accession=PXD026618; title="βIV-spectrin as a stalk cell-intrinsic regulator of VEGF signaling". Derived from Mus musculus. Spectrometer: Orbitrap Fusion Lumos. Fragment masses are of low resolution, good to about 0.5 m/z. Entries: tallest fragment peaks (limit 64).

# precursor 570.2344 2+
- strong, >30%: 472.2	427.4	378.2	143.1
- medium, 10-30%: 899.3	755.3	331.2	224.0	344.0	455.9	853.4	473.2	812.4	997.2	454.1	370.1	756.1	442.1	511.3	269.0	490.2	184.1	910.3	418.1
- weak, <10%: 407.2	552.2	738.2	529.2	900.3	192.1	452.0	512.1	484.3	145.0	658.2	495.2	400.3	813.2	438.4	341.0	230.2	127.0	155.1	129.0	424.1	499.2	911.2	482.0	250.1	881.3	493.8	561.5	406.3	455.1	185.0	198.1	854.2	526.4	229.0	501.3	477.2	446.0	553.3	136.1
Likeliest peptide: AASGPEES(+79.97)PSK
Confidence: 0.95
PTMs: phosphorylation on S8; Monoisotopic mass: 1138.4543 Da; Matched intensity: 50%; Source protein: Proline-rich protein 14 (Prr14, Q7TPN9); Residues: 133-143; Observed mass: 1138.454 Da
Peak assignments:
mz,ion
129.0,y1-H2O
143.1,b2
230.2,b3
269.0,b4-H2O
331.2,y3
378.2,y7-H3PO4++
400.3,y4-H3PO4
418.1,y7-H2O++
427.4,y7++
455.9,y8++
490.2,y9-H2O++
495.2,b6-H2O
499.2,y9++
529.2,y5-H3PO4
658.2,y6-H3PO4
738.2,y6-H2O
755.3,y7-H3PO4
756.1,y7-H3PO4 isotope
812.4,y8-H3PO4
813.2,y8-H3PO4 isotope
853.4,y7
854.2,y7 isotope
899.3,y9-H3PO4
900.3,y9-H3PO4 isotope
910.3,y8
911.2,y8 isotope
997.2,y9